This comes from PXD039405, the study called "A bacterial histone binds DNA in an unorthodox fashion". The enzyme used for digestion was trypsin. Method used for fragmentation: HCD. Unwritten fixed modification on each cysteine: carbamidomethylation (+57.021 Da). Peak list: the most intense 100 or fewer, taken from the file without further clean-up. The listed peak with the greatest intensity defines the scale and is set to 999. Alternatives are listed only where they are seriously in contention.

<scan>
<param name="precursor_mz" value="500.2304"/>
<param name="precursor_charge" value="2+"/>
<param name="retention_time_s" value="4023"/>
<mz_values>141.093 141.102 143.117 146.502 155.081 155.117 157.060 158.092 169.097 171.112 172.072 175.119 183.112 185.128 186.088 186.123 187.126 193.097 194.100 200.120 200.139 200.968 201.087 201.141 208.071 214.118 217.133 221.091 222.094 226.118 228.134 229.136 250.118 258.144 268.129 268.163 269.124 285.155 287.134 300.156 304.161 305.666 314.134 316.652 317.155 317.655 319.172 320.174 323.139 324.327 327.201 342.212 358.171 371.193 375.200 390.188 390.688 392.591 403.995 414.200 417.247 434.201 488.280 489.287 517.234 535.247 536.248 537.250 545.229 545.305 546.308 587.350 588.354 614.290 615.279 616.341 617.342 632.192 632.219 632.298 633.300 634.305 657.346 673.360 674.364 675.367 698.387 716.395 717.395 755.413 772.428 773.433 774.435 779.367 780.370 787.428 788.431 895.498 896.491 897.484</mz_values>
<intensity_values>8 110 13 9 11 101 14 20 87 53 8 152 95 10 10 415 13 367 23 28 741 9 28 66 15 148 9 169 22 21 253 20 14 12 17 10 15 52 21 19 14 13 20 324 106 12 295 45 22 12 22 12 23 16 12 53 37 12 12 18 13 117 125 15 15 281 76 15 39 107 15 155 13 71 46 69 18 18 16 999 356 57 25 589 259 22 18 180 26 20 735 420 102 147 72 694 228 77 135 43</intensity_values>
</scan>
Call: GYFPTDGSR
Match probability: 99%
PTMs: none | Molecular formula: C44H62N12O15 | Precursor error: +0.5 ppm | Bond coverage: 6 of 8 | Precursor neutral mass: 998.446 Da
What each peak is: 175.119 y1 | 319.172 y3 | 434.201 y4 | 535.247 y5 | 268.129 y5^2 | 632.298 y6 | 316.652 y6^2 | 779.367 y7 | 390.188 y7^2 | 221.091 b2 | 158.092 y1-NH3 | 517.234 y5-H2O | 614.290 y6-H2O | 193.097 a2 | 314.134 PTD internal | 194.100 a2 13C | 222.094 b2 13C | 317.155 y6^2 13C | 317.655 y6^2 13C2 | 320.174 y3 13C | 390.688 y7^2 13C | 536.248 y5 13C | 537.250 y5 13C2 | 633.300 y6 13C | 634.305 y6 13C2 | 780.370 y7 13C
Another precursor seems to contribute: NIVGAGLAER (2+), giving 228.134 b2 | 304.161 y2 | 327.201 b3 | 375.200 y3 | 488.280 y4 | 545.305 y5 | 616.341 y6 | 673.360 y7 | 772.428 y8